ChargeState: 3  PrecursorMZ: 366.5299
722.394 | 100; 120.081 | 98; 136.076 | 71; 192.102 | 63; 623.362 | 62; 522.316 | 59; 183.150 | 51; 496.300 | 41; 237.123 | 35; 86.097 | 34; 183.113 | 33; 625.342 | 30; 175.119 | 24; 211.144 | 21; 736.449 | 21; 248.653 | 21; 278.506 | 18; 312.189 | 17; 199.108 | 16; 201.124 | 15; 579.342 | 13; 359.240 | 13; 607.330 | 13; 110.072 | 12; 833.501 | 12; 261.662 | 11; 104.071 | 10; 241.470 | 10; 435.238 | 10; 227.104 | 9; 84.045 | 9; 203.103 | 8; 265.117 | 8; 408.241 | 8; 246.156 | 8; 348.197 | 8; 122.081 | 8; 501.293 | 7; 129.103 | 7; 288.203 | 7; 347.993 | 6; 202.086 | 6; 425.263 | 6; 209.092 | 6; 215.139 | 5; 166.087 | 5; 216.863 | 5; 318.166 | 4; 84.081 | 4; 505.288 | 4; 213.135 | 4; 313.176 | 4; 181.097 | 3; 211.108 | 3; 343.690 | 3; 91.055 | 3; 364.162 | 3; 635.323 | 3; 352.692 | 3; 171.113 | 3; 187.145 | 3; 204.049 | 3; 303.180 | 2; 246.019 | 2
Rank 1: EVFPEHLAR [0.99]
Calculated monoisotopic mass: 1096.5665 Da
Precursor mass error: +1.2 ppm
Matched intensity: 40%
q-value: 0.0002
Taxon: Homo sapiens
Residues the ladder does not order: E1-V2
Fragment assignments: 84.045 imm. E-H2O; 86.097 imm. L/I; 110.072 imm. H; 120.081 imm. F; 175.119 y1; 201.124 a2; 211.108 b2-H2O; 241.470 y6+++; 246.156 y2; 248.653 y4++; 313.176 y5++; 352.692 y6-H2O++; 359.240 y3; 364.162 internal PEH; 435.238 y7++; 496.300 y4; 607.330 y5-H2O; 625.342 y5; 722.394 y6
Probably mixed in: YTPITPHLR [z=3] - 265.117 b2; 288.203 y2; 425.263 y3; 522.316 y4; 623.362 y5; 736.449 y6; 833.501 y7

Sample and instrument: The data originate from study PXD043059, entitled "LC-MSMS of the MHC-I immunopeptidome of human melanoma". The sample under study is from Homo sapiens. Digestion protocol: none (no protease). The data come from orbitrap.